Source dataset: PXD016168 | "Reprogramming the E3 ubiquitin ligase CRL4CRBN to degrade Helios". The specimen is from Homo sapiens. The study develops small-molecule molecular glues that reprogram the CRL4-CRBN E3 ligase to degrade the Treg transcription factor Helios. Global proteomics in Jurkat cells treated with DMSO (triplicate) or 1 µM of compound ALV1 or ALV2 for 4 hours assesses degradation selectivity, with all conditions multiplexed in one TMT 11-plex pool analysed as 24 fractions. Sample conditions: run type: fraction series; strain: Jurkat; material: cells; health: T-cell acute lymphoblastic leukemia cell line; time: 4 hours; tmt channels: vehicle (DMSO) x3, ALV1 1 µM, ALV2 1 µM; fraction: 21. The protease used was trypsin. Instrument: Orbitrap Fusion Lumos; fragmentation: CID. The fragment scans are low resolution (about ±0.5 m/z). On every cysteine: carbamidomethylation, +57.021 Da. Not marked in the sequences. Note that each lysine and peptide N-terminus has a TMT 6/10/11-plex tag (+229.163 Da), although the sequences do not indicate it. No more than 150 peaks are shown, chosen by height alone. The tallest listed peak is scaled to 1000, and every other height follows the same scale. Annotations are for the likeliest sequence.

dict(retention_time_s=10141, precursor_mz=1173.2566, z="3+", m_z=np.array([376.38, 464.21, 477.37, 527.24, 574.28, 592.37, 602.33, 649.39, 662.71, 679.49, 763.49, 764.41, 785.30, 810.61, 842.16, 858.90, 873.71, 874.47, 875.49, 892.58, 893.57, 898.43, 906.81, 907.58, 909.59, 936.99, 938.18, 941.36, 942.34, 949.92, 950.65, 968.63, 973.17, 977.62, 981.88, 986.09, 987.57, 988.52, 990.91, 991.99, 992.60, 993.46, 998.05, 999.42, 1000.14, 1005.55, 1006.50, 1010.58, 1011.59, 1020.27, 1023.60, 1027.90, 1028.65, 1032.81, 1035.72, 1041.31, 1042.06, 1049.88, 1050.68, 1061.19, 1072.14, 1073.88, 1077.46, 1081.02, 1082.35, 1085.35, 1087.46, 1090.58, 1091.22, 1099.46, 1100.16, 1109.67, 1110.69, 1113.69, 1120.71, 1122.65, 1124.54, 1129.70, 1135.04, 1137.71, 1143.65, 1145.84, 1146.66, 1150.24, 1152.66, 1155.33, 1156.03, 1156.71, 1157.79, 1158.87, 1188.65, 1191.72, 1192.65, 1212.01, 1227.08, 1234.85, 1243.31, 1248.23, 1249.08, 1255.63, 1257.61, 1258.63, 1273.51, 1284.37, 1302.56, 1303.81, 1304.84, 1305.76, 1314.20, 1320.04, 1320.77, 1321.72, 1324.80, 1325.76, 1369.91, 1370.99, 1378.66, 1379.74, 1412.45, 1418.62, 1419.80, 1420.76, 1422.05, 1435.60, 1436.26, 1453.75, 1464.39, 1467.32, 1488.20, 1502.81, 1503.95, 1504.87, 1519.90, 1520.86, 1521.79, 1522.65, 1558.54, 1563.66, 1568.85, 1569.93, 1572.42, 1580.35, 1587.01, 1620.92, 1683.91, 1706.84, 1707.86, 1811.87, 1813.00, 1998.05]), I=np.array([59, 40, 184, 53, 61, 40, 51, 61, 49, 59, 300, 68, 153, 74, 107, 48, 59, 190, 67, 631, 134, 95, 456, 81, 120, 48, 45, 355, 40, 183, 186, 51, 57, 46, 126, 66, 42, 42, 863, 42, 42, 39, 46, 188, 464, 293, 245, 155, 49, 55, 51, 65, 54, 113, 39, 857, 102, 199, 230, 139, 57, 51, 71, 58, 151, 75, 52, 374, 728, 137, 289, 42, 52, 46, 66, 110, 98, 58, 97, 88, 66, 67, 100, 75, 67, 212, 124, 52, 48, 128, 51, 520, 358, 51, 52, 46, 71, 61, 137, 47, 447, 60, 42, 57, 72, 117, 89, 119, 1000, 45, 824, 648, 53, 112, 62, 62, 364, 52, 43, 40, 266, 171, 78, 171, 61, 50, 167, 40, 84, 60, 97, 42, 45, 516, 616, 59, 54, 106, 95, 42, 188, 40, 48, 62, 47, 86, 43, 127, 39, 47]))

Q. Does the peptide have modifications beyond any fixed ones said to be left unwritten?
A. None to report.

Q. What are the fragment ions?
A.
  376.38 y1
  477.37 y2
  592.37 y3
  649.39 y4
  763.49 y5
  892.58 y6
  1005.55 y7
  1191.72 y8
  1320.77 y9
  1419.80 y10
  1520.86 y11
  1706.84 y13
  1519.90 y25++
  679.49 b4
  909.59 b6
  1010.58 b7
  1324.80 b10
  1453.75 b11
  1568.85 b12
  785.30 b12++
  842.16 b13++
  1811.87 b14
  906.81 b14++
  949.92 b15++
  1998.05 b16
  999.42 b16++
  1099.46 b18++
  1257.61 b20++
  1378.66 b22++
  1435.60 b23++
  874.47 y6-H2O
  987.57 y7-H2O
  1502.81 y11-H2O
  992.60 b7-H2O
  1041.31 b17-H2O++
  1090.58 b18-H2O++
  1155.33 b19-H2O++
  764.41 y5 isotope
  893.57 y6 isotope
  1011.59 b7 isotope
  1192.65 y8 isotope
  1321.72 y9 isotope
  1420.76 y10 isotope
  1569.93 b12 isotope
  1707.86 y13 isotope
  1813.00 b14 isotope

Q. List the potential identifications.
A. IHQAMVTSLNEDNESVTVEWIENGDTK
Reliability: 99%